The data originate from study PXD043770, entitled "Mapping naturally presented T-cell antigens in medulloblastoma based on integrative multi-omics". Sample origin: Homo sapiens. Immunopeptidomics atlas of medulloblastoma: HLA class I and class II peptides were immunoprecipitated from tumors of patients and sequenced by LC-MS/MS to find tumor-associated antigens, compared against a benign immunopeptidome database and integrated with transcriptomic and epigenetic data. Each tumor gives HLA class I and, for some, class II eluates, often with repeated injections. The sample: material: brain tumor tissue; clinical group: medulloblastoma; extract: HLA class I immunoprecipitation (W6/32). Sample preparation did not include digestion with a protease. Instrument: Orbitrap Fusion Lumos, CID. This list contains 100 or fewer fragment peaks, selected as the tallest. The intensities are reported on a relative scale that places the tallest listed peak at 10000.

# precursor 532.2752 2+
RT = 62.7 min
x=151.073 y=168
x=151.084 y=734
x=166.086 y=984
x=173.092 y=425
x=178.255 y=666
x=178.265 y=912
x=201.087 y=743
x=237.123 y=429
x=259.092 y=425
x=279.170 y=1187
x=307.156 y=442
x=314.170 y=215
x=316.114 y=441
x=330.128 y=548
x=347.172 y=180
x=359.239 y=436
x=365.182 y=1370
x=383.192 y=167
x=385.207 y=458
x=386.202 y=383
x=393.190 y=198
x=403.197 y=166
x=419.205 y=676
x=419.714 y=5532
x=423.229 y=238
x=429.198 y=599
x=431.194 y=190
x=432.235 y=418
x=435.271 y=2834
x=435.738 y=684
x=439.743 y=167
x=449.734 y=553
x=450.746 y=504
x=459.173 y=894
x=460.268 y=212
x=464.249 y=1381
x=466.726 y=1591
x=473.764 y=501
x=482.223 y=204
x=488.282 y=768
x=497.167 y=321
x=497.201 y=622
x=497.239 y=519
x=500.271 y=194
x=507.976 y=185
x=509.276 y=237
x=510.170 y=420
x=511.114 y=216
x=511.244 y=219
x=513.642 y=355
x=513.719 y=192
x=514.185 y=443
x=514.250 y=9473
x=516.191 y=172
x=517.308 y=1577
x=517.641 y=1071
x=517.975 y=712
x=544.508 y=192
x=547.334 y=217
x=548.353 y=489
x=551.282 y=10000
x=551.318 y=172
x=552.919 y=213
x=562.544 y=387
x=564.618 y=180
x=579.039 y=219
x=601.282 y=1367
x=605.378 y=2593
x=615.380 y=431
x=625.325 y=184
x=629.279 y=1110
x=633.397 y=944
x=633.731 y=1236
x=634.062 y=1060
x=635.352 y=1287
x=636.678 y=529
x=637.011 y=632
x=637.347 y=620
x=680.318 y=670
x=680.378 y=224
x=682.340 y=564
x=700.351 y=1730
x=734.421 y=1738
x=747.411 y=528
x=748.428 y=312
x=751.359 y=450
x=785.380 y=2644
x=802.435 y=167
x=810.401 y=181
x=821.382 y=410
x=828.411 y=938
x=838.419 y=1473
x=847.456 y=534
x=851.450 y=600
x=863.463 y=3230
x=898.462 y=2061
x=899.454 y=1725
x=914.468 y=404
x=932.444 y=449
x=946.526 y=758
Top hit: AEEEGLRLF (99%)
Elemental formula: C47H74N12O16
Precursor mass error: +1.2 ppm
Explained intensity: 28%
Backbone bonds with an ion: 7 of 8
Organism: Homo sapiens
Observed mass: 1062.536 Da
Peak identities:
* 863.463 = y7
* 435.271 = y3
* 785.380 = b7
* 605.378 = y5
* 898.462 = b8
* 734.421 = y6
* 601.282 = a6
* 279.170 = y2
* 629.279 = b6
* 166.086 = y1
* 459.173 = b4
* 201.087 = b2
* 429.198 = internal EEGL
* 449.734 = b8++
* 330.128 = b3
* 548.353 = y4
* 316.114 = internal EEG
* 173.092 = a2
* 432.235 = y7++
* 423.229 = y7-H2O++
* 393.190 = b7++
* 516.191 = b5